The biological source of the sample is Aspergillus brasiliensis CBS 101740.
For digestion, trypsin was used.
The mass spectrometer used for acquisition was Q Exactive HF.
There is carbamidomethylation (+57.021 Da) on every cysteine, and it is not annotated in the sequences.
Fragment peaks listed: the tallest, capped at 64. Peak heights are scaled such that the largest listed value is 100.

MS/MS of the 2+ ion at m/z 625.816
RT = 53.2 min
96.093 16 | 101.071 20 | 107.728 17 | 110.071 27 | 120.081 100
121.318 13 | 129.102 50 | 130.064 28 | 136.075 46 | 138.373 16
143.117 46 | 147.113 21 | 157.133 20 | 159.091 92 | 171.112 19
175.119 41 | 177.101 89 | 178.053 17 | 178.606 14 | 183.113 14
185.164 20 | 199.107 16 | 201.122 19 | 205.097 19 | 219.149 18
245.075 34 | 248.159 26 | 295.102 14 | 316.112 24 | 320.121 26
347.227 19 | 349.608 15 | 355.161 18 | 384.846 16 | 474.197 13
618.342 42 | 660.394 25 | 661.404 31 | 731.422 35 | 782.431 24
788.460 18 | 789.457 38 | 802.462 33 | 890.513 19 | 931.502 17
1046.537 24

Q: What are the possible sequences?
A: GFDEAIAAEVTK
Posterior probability: 99%
Runners-up: none close

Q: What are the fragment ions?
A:
147.11,y1
248.16,y2
347.23,y3
618.34,y6
731.42,y7
802.46,y8
931.50,y9
1046.54,y10
205.10,b2
320.12,b3
129.10,y1-H2O
177.10,a2
316.11,internal DEA
120.08,imm F

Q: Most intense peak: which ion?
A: m/z 120.081 represents imm F, namely the immonium ion of phenylalanine.

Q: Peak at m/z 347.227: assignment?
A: m/z 347.227 is assigned as y3, that is, the last 3 residues (VTK), charge 1+.